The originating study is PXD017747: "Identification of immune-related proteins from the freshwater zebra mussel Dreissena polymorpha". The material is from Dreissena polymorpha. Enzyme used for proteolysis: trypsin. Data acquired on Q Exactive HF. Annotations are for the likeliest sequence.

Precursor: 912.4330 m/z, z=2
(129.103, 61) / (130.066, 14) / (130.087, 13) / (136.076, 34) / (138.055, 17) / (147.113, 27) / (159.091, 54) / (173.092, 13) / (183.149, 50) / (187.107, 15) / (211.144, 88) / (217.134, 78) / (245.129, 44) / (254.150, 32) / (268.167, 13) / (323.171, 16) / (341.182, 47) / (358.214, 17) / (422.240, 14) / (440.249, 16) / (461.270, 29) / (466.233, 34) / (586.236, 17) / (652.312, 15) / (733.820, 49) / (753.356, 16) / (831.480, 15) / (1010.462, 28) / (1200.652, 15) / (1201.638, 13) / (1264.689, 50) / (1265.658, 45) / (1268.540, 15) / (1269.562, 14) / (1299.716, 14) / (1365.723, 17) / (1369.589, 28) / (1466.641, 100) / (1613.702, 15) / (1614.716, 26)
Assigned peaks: 147.113 [y1], 466.233 [y4], 652.312 [y5], 753.356 [y6], 1010.462 [y8], 1369.589 [y11], 1466.641 [y12], 733.820 [y12(2+)], 1613.702 [y13], 211.144 [b2], 358.214 [b3], 129.103 [y1-H2O], 130.087 [y1-NH3], 183.149 [a2], 217.134 [int(PF-CO)], 245.129 [int(PF)], 586.236 [int(PSE(me)EE)], 159.091 [W immonium], 1614.716 [y13 M+1]
First choice: IPFPSE(me)EEQTWSTMK [outside chance, 35%]; alternatively IPFPSEE(me)EQTWSTMK [outside chance, 35%]
The site of the modification is ambiguous.
Precursor neutral mass: 1822.851 Da